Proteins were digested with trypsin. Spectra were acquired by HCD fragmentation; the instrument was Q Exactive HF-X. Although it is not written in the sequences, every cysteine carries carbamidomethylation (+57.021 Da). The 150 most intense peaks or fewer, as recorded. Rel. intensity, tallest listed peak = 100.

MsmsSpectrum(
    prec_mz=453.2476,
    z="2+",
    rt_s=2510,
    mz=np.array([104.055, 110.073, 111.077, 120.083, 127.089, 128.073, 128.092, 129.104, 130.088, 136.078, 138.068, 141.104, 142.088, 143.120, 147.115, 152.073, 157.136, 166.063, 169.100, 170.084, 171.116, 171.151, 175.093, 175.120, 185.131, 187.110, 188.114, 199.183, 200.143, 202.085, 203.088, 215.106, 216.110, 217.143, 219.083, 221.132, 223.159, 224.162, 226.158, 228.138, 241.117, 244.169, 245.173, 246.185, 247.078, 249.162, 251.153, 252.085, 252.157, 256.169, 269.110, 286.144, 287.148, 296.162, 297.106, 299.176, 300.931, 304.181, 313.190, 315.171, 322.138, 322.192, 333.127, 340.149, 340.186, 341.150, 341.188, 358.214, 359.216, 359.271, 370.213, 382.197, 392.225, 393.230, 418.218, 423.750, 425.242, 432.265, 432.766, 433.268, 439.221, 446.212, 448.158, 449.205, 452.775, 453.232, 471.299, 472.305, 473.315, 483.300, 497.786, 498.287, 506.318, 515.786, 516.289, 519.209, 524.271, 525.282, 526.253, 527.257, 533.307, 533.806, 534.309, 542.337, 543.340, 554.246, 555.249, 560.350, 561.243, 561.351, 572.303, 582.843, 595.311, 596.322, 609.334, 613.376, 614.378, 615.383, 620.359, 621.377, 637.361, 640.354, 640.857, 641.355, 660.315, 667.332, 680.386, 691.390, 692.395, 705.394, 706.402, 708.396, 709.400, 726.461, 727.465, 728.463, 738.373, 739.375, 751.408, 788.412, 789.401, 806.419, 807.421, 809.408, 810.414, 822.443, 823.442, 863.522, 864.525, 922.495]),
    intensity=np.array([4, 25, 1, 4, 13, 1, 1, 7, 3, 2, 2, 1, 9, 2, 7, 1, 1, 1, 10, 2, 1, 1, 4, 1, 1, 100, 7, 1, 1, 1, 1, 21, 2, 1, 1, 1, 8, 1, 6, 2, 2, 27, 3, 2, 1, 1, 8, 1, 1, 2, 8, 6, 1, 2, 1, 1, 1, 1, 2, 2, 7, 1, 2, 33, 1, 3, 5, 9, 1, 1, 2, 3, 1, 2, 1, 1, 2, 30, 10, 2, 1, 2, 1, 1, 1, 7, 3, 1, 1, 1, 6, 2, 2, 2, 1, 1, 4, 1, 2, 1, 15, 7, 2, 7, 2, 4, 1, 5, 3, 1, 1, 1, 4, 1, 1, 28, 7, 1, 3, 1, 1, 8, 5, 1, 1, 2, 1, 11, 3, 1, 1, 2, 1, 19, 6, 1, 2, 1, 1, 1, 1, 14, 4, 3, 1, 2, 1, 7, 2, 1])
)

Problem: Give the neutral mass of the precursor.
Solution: The neutral mass is 904.481 Da, from (m/z − 1.00728) × 2.

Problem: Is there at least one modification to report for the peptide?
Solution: No, none.

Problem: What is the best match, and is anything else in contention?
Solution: VDMSNLVK [99%]

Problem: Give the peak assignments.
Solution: 104.055: immonium M, 129.104: y(1)-H2O, 130.088: y(1)-NH3, 147.115: y(1), 187.110: a(2), 188.114: a(2) isotope, 215.106: b(2), 216.110: b(2) isotope, 246.185: y(2), 315.171: internal SNL, 333.127: internal MSN, 359.271: y(3), 446.212: internal MSNL, 448.158: internal DMSN, 473.315: y(4), 542.337: y(5)-H2O, 543.340: y(5)-H2O isotope, 560.350: y(5), 561.351: y(5) isotope, 660.315: b(6), 691.390: y(6), 692.395: y(6) isotope, 788.412: y(7)-H2O, 806.419: y(7), 807.421: y(7) isotope

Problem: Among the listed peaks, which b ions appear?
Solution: b2 and b6.

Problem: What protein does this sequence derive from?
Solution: ECF transporter S component (MX635_05200, A0AAW8R7Z0, Carnobacterium divergens), residues 154 to 161 (not unique: other genes encoding it, 1).

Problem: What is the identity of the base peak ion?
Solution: The ion observed at m/z 187.110 is a(2). It represents the first 2 residues (VD), charge 1+, minus CO.